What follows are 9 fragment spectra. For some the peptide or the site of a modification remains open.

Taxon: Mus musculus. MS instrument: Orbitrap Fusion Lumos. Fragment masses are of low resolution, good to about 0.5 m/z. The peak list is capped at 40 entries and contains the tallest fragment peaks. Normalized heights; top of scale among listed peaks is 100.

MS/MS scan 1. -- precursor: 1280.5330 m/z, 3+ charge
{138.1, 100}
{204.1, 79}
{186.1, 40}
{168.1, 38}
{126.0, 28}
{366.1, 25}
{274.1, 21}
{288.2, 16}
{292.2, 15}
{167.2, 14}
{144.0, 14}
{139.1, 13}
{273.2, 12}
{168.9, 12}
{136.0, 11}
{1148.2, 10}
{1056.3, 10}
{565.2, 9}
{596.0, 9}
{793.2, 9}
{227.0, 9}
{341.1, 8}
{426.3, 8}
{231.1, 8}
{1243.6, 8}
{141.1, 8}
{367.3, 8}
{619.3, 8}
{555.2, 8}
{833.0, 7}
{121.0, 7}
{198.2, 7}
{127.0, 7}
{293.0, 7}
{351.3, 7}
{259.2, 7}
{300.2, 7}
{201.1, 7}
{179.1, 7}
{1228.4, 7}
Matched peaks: no assignments
Rank 1: no reliable match

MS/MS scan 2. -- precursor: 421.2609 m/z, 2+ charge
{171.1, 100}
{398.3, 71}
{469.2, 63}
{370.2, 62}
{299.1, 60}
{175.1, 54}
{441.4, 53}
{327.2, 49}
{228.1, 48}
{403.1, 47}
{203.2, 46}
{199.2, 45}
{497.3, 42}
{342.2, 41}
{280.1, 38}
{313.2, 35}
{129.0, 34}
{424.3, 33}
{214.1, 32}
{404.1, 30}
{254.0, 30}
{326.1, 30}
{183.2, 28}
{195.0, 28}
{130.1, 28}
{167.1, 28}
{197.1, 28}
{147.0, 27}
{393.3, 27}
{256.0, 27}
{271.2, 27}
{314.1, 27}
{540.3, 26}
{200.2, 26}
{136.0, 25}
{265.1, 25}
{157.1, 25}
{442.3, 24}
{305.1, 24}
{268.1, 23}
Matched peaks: no assignments
Rank 1: unknown

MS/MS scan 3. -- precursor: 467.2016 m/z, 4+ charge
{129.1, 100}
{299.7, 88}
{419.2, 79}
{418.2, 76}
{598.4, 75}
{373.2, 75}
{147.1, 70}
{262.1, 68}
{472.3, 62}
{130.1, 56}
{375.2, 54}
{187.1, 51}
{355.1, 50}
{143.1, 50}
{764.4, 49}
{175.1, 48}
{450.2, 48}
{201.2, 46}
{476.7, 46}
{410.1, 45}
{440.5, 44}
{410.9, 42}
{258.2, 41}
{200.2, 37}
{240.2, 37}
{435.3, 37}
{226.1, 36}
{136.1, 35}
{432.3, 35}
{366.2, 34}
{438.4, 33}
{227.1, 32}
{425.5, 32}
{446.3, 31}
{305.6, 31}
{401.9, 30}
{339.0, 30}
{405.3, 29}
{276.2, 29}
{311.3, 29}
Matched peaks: no assignments
Rank 1: not identified

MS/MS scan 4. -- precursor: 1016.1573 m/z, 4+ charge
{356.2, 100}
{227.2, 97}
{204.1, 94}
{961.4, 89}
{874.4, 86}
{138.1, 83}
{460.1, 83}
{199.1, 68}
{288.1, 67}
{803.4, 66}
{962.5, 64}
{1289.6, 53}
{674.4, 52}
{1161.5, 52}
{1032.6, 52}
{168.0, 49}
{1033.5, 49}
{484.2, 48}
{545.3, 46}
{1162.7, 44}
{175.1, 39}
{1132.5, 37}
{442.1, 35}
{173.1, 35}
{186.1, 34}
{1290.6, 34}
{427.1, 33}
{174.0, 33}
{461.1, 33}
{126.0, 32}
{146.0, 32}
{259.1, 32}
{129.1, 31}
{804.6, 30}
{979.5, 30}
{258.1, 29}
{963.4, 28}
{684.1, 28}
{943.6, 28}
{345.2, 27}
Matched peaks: no assignments
Rank 1: no confident match

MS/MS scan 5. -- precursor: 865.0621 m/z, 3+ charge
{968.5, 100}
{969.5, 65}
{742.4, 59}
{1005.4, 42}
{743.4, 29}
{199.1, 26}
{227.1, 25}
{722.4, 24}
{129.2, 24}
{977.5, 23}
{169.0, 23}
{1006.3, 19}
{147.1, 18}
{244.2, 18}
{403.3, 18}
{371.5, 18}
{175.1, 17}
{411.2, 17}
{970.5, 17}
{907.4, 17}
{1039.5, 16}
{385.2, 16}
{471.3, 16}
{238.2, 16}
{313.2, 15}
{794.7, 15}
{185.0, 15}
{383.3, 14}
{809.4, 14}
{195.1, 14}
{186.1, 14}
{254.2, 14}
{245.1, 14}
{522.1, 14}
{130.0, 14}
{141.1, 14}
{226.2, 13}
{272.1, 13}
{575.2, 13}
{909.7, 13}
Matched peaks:
y1 +R: 175.1
y5: 471.3
y8 +PSS: 742.4
y10 +PE: 968.5
y11 +A: 1039.5
b2 +SR: 244.2
b3 +S[+79.9663]: 411.2
b6 +PVD: 722.4
b7 +S: 809.4
b9 +PV: 1005.4
b2-H2O: 226.2
b2-NH3: 227.1
b3-H3PO4: 313.2
b9-H3PO4: 907.4
a9: 977.5
y8 iso1: 743.4
y10 iso1: 969.5
b9 iso1: 1006.3
Rank 1: SRS[+79.9663]PVDSPVPASM[+15.9949]FAPEPSSPGAAR [90%]
Share of listed intensity explained: 60%

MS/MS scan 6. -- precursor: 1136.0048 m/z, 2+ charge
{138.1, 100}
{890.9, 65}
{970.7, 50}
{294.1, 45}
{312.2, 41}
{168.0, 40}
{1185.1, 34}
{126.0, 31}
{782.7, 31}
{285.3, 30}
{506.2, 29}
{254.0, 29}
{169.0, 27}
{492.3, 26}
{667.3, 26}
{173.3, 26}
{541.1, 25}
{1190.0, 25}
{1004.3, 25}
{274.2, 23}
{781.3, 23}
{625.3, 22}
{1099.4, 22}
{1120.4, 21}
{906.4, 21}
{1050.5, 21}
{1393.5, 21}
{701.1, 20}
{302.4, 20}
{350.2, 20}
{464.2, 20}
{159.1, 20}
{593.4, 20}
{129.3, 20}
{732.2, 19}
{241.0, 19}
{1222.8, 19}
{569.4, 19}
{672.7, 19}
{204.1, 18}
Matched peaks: no assignments
Rank 1: no reliable match

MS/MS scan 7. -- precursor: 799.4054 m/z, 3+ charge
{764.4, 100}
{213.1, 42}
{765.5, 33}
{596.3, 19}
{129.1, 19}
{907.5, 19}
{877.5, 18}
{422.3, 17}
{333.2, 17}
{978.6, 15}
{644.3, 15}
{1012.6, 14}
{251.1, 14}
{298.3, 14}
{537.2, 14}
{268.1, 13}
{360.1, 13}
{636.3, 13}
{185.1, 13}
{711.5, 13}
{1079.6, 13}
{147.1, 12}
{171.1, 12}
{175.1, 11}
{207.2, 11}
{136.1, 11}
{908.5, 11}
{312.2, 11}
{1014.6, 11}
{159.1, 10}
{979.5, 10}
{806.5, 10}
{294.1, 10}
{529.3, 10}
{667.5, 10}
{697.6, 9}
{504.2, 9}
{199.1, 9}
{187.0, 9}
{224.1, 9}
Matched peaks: no assignments
Rank 1: no confident match

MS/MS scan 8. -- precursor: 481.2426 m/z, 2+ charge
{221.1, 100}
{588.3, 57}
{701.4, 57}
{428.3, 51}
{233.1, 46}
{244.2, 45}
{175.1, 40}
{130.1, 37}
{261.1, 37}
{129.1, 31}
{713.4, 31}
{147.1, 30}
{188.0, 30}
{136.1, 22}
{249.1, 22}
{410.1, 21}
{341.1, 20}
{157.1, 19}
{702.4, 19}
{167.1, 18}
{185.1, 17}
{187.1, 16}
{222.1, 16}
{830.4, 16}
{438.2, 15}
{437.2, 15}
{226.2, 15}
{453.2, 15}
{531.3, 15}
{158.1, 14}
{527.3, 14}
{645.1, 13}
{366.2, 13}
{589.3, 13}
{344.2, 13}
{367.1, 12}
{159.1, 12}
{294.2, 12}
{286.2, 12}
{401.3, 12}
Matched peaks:
y2 +NK: 261.1
b2 +SS: 175.1
b5 +GVP: 428.3
b6 +C[+57.0215]: 588.3
b7 +L: 701.4
y1-H2O: 129.1
y1-NH3: 130.1
y6-NH3: 713.4
b2-H2O: 157.1
b5-H2O: 410.1
y1 or a2: 147.1
b6 iso1: 589.3
b7 iso1: 702.4
Rank 1: SSGVPC[+57.0215]LNK [99%]
Share of listed intensity explained: 44%

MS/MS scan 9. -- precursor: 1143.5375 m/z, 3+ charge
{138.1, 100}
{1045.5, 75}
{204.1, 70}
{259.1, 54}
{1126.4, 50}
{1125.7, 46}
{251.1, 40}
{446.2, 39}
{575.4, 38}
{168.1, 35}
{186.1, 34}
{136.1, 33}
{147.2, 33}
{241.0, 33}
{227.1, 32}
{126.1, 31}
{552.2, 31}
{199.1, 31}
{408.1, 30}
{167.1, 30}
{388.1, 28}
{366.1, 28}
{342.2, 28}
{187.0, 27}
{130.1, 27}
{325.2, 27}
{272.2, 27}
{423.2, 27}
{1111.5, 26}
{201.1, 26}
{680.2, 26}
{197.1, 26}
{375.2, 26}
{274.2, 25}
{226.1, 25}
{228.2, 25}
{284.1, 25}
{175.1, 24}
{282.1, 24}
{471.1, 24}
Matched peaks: no assignments
Rank 1: unassigned